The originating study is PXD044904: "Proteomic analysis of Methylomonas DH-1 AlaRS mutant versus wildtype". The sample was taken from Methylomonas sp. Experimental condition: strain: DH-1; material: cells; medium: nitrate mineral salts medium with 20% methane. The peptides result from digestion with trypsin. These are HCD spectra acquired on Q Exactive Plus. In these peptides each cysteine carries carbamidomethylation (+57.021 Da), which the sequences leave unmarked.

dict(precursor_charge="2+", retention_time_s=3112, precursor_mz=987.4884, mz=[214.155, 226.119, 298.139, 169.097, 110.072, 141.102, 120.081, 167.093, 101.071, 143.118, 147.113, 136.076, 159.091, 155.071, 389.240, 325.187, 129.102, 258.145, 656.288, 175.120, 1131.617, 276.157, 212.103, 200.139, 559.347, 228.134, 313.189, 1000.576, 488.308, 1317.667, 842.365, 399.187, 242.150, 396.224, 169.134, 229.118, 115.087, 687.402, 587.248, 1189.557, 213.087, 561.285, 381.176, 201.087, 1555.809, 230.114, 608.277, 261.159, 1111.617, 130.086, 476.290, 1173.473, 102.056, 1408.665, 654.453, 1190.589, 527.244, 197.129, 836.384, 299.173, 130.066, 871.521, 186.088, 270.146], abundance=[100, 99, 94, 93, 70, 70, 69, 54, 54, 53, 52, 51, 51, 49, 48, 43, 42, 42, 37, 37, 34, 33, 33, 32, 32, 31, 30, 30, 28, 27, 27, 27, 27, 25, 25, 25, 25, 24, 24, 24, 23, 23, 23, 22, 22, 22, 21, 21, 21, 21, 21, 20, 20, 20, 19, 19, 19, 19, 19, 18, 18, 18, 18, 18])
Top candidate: PAETLEWM(+15.99)EALQAVIEK
Estimated confidence: highly likely
PTMs: oxidation on M8 | Elemental formula: C88H140N20O29S | Matched intensity: 38% | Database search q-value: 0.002 | Neutral mass: 1972.962 Da | Cleavage: one end was not made by the enzyme | Order taken from the database: P1-A2, L5-M8, A10-L11
Assignments:
* 101.071 = imm(Q)
* 102.056 = imm(E)
* 129.102 = y1-H2O
* 130.086 = y1-NH3
* 141.102 = a2
* 147.113 = y1
* 159.091 = imm(W)
* 169.097 = b2
* 258.145 = y2-H2O
* 270.146 = a3
* 276.157 = y2
* 298.139 = b3
* 299.173 = int(QAV)
* 313.189 = int(ALQ)
* 381.176 = b4-H2O
* 389.240 = y3
* 399.187 = b4
* 488.308 = y4
* 559.347 = y5
* 687.402 = y6
* 871.521 = y8
* 1000.576 = y9